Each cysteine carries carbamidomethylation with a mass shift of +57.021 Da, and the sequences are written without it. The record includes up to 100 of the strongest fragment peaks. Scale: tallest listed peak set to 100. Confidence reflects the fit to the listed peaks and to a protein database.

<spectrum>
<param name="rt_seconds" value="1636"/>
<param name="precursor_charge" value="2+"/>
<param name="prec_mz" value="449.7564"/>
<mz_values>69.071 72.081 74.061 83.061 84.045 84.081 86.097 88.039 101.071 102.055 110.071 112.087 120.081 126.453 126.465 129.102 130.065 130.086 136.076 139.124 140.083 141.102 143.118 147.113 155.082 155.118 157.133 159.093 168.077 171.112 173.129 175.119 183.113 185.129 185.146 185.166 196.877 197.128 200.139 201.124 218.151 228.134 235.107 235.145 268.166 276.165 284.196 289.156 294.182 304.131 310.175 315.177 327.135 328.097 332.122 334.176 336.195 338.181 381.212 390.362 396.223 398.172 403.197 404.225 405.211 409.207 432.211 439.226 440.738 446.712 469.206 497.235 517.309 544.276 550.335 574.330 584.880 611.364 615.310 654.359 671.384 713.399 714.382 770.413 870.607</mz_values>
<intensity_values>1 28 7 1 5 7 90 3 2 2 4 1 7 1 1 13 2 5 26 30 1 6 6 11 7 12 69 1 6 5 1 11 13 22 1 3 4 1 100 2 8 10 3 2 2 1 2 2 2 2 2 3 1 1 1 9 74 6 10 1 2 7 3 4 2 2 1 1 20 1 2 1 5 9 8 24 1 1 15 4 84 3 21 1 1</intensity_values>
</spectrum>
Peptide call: NIPGLQTR [90%]
Modifications: none
Calculated mass: 897.5032 Da
Error: -5.5 ppm
Matched intensity: 50%
Bonds covered: 6 of 7
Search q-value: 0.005
From protein: Isocitrate dehydrogenase [NAD] subunit 1, mitochondrial (SMACR_01458, A0A8S8ZN47)
Position in protein: 148-155
Protein's organism: Sordaria macrospora
Measured neutral mass: 897.498 Da
Residues whose order the peaks leave open: N1-I2
Matched peaks:
ion	m/z
imm(T)	74.06
imm(Q-NH3)	84.05
imm(L/I)	86.10
imm(Q)	101.07
imm(R-NH3)	112.09
int GL-CO	143.12
int PG	155.08
int GL	171.11
y1	175.12
a2	200.14
b2	228.13
int IPG	268.17
y2	276.17
y6^2	336.20
int PGLQ	396.22
y3	404.23
y4	517.31
y5	574.33
y6-NH3	654.36
y6	671.38

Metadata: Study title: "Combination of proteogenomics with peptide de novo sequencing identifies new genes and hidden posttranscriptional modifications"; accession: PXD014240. Sample from Sordaria macrospora. Proteolysis was carried out with trypsin.